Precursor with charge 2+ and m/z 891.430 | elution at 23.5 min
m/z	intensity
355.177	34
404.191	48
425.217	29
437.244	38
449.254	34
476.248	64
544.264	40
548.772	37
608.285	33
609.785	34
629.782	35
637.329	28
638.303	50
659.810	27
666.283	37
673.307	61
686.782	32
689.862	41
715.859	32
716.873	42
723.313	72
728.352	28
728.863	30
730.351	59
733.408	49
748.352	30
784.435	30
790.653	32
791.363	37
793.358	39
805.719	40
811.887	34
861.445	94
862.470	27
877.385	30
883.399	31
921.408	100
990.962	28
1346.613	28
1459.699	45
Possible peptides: {"QFQFDGPTPQAGAIYAA": 0.75}
Measured neutral mass: 1780.845 Da
What each peak is: 404.191 b3 | 437.244 y4 | 666.283 b5 | 723.313 b6 | 861.445 y9 | 921.408 b8

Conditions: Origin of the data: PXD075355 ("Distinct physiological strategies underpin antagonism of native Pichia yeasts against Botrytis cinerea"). The study covers Pichia kudriavzevii and Pichia kluyveri. Experimental condition: material: cells from culture; treatment: mono-culture. Proteins were digested with trypsin. Run on timsTOF Pro.